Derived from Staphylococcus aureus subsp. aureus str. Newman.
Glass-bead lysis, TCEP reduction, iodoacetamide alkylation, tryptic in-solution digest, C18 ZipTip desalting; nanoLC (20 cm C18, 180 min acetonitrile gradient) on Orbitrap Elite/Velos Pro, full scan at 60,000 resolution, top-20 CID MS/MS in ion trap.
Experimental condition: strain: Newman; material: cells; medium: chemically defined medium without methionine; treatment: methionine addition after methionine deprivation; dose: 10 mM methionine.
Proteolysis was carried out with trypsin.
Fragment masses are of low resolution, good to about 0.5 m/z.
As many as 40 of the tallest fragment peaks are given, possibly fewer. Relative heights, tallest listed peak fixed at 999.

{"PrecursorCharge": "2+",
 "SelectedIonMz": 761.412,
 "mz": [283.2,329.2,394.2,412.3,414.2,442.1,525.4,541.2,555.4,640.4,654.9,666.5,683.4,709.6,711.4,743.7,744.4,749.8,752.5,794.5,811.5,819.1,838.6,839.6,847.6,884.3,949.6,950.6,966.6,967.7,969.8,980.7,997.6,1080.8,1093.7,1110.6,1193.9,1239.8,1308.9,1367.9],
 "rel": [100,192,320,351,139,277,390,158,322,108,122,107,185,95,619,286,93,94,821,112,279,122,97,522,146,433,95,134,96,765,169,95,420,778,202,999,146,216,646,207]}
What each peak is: 283.2 y2 +QK[Label:13C(6)15N(2)]; 412.3 y3 +E; 525.4 y4 +I; 711.4 y5 +W; 839.6 y6 +Q; 967.7 y7 +Q; 1080.8 y8 +L; 541.2 y8 2+; 1193.9 y9 +I; 1308.9 y10 +D; 654.9 y10 2+; 329.2 b3 +NVD; 442.1 b4 +I; 555.4 b5 +L; 683.4 b6 +Q; 811.5 b7 +Q; 997.6 b8 +W; 1110.6 b9 +I; 1239.8 b10 +E; 1367.9 b11 +Q; 949.6 y7-H2O; 950.6 y7-NH3; 666.5 b6-NH3; 794.5 b7-NH3; 980.7 b8-NH3; 1093.7 b9-NH3; 414.2 a4; 752.5 prec-H2O 2+
ID: NVDILQQWIEQK[Label:13C(6)15N(2)]
Estimated confidence: secure
Molecular formula: C62[13C]6H108N16[15N]2O21 | Theoretical neutral mass: 1520.8078 Da | Intensity explained: 82% | From protein: Nucleoside triphosphate/diphosphate phosphatase (NWMN_1759, A6QI49)